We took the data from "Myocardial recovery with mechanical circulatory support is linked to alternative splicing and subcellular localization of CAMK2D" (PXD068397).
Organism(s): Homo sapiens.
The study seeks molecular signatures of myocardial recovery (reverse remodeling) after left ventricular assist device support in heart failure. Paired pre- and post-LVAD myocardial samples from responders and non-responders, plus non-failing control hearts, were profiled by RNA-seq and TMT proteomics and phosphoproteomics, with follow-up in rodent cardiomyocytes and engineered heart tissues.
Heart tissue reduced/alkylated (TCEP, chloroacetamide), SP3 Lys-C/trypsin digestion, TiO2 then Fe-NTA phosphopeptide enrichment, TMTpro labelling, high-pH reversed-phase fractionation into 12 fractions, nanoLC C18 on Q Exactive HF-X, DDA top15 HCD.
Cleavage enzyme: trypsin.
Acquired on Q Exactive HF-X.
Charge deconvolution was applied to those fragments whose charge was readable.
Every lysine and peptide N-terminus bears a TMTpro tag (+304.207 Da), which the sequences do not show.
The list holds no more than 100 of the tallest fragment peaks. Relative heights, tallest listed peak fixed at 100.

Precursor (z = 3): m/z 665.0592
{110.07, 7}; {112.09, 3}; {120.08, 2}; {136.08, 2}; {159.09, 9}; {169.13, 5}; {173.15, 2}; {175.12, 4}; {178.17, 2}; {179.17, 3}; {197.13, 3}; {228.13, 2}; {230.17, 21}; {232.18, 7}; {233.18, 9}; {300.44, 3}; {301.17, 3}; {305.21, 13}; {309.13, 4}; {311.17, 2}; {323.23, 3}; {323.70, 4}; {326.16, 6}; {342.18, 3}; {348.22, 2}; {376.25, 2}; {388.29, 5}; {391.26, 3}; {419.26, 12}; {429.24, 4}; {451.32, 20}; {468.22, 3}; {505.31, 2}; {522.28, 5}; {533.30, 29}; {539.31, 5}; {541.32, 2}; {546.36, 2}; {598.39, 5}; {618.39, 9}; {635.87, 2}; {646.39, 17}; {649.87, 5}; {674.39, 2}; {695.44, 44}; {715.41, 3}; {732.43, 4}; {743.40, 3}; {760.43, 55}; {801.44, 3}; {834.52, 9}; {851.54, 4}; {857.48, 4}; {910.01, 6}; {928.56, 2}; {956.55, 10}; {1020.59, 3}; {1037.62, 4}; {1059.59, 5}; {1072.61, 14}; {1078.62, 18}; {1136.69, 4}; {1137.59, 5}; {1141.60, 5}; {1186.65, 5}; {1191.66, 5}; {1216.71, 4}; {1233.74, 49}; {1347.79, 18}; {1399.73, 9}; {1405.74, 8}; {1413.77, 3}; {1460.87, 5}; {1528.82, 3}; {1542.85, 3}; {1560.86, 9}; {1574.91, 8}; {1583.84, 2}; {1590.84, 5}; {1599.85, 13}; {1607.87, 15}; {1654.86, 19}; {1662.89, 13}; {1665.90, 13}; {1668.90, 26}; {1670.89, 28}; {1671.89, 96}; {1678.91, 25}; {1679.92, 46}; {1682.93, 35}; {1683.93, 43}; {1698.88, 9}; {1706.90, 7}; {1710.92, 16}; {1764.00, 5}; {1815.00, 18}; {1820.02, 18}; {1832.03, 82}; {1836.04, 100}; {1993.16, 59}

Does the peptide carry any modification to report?
Negative.

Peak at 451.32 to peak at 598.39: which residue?
It works out to 147.07, which fits phenylalanine (F) (residue mass 147.07).

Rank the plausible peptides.
NNLNPVWRPFK, 99%

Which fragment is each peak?
mz,ion
112.09,immonium R-NH3
120.08,immonium F
159.09,immonium W
305.21,tag ion
311.17,int(NPV)
342.18,int(NLN)
348.22,y3(2+)
391.26,a1
419.26,b1
451.32,y1
505.31,a2
533.30,b2
598.39,y2
618.39,a3
646.39,b3
649.87,b8(2+)
674.39,y8(2+)
695.44,y3
732.43,a4
743.40,b4-NH3
760.43,b4
834.52,y4-NH3
851.54,y4
857.48,b5
928.56,a6
956.55,b6
1020.59,y5-NH3
1037.62,y5
1136.69,y6
1216.71,y7-NH3
1233.74,y7
1347.79,y8
1460.87,y9
1542.85,b10
1574.91,y10
1993.16,precursor

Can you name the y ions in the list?
y1, y2, y3, y4, y5, y6, y7, y8, y9 and y10.

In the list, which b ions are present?
b1, b2, b3, b4, b5, b6, b8 and b10.